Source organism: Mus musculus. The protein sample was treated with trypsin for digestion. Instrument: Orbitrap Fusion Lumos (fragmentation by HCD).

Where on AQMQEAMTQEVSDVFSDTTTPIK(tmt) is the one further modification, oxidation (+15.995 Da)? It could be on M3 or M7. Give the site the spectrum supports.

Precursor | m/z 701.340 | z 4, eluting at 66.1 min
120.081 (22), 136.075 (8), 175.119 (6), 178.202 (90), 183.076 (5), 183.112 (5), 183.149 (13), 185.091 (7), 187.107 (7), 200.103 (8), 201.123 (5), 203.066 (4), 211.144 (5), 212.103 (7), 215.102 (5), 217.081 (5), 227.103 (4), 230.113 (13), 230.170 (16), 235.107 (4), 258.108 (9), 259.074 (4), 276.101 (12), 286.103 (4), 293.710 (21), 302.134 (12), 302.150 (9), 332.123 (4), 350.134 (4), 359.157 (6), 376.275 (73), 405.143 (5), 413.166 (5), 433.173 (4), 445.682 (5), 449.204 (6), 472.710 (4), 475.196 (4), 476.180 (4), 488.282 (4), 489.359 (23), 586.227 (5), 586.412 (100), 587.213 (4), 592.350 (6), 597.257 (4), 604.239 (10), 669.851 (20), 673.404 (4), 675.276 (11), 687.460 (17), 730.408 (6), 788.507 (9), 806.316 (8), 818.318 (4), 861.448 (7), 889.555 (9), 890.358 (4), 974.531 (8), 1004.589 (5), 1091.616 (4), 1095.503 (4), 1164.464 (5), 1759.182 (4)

ion(s): b4 at 475.196, b5 at 604.239 and b6 at 675.276 | fits: M3 | does not fit: M7. AQM(ox)QEAMTQEVSDVFSDTTTPIK(tmt), modified at M3.

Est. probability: 0.99
Assigned peaks:
mz,ion
586.412,y3
376.275,y1
489.359,y2
120.081,imm. F
293.710,y3++
687.460,y4
230.170,cleaved tag
183.149,internal-PI-CO
230.113,internal-TQ
302.134,internal-VSD
276.101,internal-QM(ox)
675.276,b6
604.239,b5
889.555,y6
788.507,y5
258.108,internal-QE
200.103,b2
806.316,b7
212.103,internal-TQ-H2O
187.107,internal-VS
359.157,internal-TQE
449.204,internal-SDVF
405.143,internal-M(ox)QE
215.102,internal-DV
1004.589,y7
1164.464,b10
586.227,b5-H2O
211.144,internal-PI
217.081,internal-DT
183.076,b2-NH3
475.196,b4
587.213,b5-NH3
1091.616,y8
235.107,internal-FS
350.134,internal-FSD
332.123,internal-FSD-H2O
433.173,internal-EAMT
203.066,internal-SD
476.180,internal-M(ox)QEA